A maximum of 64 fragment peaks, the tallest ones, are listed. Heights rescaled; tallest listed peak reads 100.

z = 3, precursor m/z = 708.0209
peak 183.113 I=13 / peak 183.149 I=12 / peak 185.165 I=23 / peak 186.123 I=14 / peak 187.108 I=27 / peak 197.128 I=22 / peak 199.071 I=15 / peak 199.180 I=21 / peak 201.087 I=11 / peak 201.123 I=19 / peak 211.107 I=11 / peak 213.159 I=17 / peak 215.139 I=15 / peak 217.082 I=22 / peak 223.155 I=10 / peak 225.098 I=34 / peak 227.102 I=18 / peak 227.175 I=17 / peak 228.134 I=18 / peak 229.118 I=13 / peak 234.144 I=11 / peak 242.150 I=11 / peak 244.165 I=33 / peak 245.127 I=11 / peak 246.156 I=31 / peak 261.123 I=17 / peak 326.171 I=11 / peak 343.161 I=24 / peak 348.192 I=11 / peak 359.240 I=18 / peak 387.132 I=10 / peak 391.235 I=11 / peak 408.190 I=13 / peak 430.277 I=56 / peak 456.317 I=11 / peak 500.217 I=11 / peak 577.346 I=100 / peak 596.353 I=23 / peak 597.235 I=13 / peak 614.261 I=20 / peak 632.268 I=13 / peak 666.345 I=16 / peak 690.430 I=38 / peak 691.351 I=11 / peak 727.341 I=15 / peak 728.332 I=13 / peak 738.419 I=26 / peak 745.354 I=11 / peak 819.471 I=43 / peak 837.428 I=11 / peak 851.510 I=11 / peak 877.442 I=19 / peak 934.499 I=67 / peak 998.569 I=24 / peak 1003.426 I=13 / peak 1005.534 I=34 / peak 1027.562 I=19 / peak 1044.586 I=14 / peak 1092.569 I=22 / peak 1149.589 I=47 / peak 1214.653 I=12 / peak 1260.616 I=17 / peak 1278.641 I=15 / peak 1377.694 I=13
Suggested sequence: LNDMGTIVEGSADELFAIAR, 99%
Modifications: none
Explained intensity: 55%
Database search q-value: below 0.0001
Source protein: Thiamine-binding protein domain-containing protein (CT2153, Q8KAK7)
Position in protein: 78-97
Neutral mass: 2121.041 Da
Residues the ladder does not order: L1-N2, M4-T6, A19-R20
Matched peaks: 246.16 [y2] | 359.24 [y3] | 430.28 [y4] | 577.35 [y5] | 690.43 [y6] | 819.47 [y7] | 934.50 [y8] | 1005.53 [y9] | 1092.57 [y10] | 1149.59 [y11] | 1278.64 [y12] | 1377.69 [y13] | 228.13 [b2] | 343.16 [b3] | 632.27 [b6] | 745.35 [b7] | 1260.62 [y12-H2O] | 211.11 [b2-NH3] | 614.26 [b6-H2O] | 727.34 [b7-H2O] | 728.33 [b7-NH3] | 185.17 [int. IV-CO] | 197.13 [int. TI-H2O] | 201.12 [int. VE-CO] | 213.16 [int. IV] | 215.14 [int. TI] | 229.12 [int. VE]

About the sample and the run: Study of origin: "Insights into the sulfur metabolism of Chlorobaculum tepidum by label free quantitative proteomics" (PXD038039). The sample was prepared from Chlorobaculum tepidum TLS. Sample details: material: whole cell lysate; time: 20 hours post incubation. enzyme=trypsin. The peptide ions were fragmented by HCD.